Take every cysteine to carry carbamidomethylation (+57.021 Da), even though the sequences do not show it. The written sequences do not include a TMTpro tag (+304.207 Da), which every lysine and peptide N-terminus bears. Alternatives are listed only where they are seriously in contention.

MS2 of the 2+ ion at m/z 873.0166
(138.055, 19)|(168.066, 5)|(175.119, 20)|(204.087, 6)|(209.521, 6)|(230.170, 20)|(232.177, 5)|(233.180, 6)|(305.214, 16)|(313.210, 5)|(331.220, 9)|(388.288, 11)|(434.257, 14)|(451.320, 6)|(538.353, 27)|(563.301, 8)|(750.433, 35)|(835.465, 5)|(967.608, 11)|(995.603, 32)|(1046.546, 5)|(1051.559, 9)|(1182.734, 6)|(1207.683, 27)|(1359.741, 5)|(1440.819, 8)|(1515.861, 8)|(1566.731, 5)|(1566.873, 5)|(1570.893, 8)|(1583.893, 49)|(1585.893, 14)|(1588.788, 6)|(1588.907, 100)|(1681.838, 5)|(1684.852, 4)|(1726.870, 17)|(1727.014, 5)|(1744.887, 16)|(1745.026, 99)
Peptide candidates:
* EEKPDSK | high, 99%
Mods: only the fixed ones | Molecular formula: C58[13C]21H132N12[15N]6O24 | Calculated monoisotopic mass: 1744.0189 Da | Mass error: -0.1 ppm | Explained intensity: 42% | Cleavages seen: 5 of 6 | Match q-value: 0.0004 | Precursor neutral mass: 1744.019 Da
Identified fragments:
(138.055, 19) ?|(168.066, 5) ?|(175.119, 20) ?|(204.087, 6) ?|(209.521, 6) ?|(230.170, 20) ?|(232.177, 5) ?|(233.180, 6) ?|(305.214, 16) intact tag|(313.210, 5) ?|(331.220, 9) ?|(388.288, 11) ?|(434.257, 14) b1|(451.320, 6) y1|(538.353, 27) y2|(563.301, 8) b2|(750.433, 35) y4|(835.465, 5) ?|(967.608, 11) a3|(995.603, 32) b3|(1046.546, 5) ?|(1051.559, 9) ?|(1182.734, 6) y5|(1207.683, 27) b5|(1359.741, 5) ?|(1440.819, 8) ?|(1515.861, 8) ?|(1566.731, 5) ?|(1566.873, 5) ?|(1570.893, 8) ?|(1583.893, 49) ?|(1585.893, 14) ?|(1588.788, 6) ?|(1588.907, 100) ?|(1681.838, 5) ?|(1684.852, 4) ?|(1726.870, 17) ?|(1727.014, 5) ?|(1744.887, 16) ?|(1745.026, 99) prec

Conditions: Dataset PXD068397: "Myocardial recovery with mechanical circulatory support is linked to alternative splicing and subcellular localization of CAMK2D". The sample was obtained from Homo sapiens. The proteins underwent trypsin digestion. Spectra from Q Exactive HF-X. Fragment peaks have been charge-reduced to 1+ wherever their charge could be determined.